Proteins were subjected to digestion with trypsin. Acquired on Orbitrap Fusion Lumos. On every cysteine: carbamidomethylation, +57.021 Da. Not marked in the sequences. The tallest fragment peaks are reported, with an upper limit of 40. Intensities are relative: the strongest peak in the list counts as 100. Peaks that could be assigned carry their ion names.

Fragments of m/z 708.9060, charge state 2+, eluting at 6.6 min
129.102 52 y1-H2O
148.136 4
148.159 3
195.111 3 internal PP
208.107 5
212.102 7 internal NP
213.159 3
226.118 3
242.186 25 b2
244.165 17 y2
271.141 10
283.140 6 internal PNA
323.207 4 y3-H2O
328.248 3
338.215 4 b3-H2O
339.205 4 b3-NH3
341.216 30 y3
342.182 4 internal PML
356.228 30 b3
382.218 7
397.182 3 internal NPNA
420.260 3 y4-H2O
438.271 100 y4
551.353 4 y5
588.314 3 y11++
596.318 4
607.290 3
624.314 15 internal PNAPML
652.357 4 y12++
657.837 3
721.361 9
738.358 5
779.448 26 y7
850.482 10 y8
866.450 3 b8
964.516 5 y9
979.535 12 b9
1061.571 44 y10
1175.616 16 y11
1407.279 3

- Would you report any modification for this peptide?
  No, none.

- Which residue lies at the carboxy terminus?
  K, lysine.

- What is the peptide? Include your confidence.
  LKNPNAPMLPPPK (confidence 99%)

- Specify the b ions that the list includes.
  b2, b3, b8 and b9.